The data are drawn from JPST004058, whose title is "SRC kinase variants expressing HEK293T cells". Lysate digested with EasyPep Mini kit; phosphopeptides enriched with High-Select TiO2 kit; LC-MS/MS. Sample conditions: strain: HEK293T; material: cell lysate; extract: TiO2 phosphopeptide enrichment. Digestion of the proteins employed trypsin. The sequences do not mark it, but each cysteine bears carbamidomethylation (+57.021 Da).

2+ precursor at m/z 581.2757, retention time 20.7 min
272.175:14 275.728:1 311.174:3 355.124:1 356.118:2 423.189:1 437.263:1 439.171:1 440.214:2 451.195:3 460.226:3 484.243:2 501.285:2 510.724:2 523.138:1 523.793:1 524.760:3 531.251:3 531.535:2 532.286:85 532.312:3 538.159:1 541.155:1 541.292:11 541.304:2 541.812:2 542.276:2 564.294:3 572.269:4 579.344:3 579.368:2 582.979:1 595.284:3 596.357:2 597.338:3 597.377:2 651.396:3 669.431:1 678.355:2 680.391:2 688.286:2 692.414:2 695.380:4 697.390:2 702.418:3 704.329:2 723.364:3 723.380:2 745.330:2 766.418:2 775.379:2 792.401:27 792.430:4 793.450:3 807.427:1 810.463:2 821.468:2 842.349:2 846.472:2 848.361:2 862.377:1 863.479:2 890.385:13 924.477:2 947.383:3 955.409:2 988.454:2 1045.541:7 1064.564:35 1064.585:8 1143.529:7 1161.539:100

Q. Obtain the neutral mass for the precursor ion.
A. Neutral mass = 2 × (m/z − 1.00728) = 1160.537 Da.

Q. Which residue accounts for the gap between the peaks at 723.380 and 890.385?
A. They sit 167.005 apart, and that matches serine (S) with phosphorylation (residue mass 166.998).

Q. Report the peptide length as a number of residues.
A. A total of 9 residues.

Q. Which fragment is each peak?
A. y2 272.175 | y3 439.171 | y6 807.427 | b3 355.124 | b6 723.380 | b7 890.385 | y5-H3PO4 596.357 | y7-NH3²⁺ 460.226 | b7-H3PO4 792.401 | p-H3PO4²⁺ 532.286 | p-H2O²⁺ 572.269 | p 1161.539

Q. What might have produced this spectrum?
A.
1) [Gln->pyro-Glu]-QNEIVRS[Phospho]PR	98%

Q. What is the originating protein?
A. Oxysterol-binding protein-related protein 6 (OSBPL6, Q9BZF3), residues 184 to 192.

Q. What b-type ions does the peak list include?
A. b3, b6 and b7.